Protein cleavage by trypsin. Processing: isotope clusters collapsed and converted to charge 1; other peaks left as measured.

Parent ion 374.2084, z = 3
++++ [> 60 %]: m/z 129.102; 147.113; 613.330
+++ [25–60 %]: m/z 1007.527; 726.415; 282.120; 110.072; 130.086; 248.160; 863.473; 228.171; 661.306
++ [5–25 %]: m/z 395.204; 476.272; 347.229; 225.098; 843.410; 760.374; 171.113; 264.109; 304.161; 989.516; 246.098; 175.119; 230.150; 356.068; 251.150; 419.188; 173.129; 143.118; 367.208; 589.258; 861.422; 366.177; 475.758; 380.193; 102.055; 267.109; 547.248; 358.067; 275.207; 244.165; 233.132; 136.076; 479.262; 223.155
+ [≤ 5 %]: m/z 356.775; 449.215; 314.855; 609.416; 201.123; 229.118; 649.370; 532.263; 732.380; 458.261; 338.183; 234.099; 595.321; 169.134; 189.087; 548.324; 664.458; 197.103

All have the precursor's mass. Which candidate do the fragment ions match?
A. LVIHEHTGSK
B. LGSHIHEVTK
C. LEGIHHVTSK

Option B, LGSHIHEVTK.

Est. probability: 99%
Assigned peaks: 147.11: y1; 248.16: y2; 347.23: y3; 476.27: y4; 613.33: y5; 726.42: y6; 863.47: y7; 475.76: y8++; 1007.53: y9; 171.11: b2; 395.20: b4; 129.10: y1-H2O; 130.09: y1-NH3; 458.26: y4-H2O; 595.32: y5-H2O; 989.52: y9-H2O; 143.12: a2; 230.15: a3; 367.21: a4; 173.13: internal VT-CO; 197.10: internal SH-CO; 201.12: internal VT; 223.16: internal HI-CO; 225.10: internal SH; 229.12: internal EV; 251.15: internal HI; 264.11: internal GSH-H2O; 267.11: internal HE; 282.12: internal GSH; 338.18: internal SHI; 366.18: internal HEV; 380.19: internal IHE; 479.26: internal IHEV; 102.06: imm(E); 110.07: imm(H)